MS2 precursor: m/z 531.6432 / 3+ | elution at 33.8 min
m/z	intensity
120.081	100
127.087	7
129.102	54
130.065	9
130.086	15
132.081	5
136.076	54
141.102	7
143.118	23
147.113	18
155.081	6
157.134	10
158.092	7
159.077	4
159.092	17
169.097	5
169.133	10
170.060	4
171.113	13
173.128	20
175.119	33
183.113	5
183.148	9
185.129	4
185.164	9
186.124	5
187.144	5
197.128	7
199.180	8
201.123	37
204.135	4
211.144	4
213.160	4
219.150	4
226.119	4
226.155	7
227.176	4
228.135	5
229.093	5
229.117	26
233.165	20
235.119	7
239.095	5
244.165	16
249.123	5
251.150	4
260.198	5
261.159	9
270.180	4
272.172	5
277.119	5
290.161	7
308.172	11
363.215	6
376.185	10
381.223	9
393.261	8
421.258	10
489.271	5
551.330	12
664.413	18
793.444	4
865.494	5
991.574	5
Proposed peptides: {"VEFIINNVIGIHPK": "very high, 99%"}
Modified residues: none; Formula: C75H121N19O19; Calculated mass: 1591.9086 Da; Mass error: -0.5 ppm; Explained intensity: 47%; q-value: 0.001
Labelled peaks: imm F (120.081); y1-18 (129.102); y1-17 (130.086); y1 (147.113); a2 (201.123); y2-18 (226.155); b2 (229.117); y2 (244.165); internal-VIG (270.180); internal-GIH (308.172); y3-18 (363.215); b3 (376.185); y3 (381.223); internal-IGIH (421.258); b4 (489.271); y5 (551.330); y6 (664.413); y9 (991.574)

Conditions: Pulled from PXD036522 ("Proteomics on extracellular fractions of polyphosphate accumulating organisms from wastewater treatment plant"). Recorded for this sample: organism: polyphosphate accumulating organism enrichment (Ca. Accumulibacter, Dechloromonas); material: extracellular polymeric substances of enrichment biomass; treatment: 13C-acetate labelling; medium: mineral medium with acetate and yeast extract; setting: anaerobic-aerobic sequencing batch reactor, end of aerobic phase; extract: alkaline EPS extraction (0.1 M NaOH, 80 °C). Protein cleavage by trypsin. Spectra were recorded on Q Exactive using HCD fragmentation.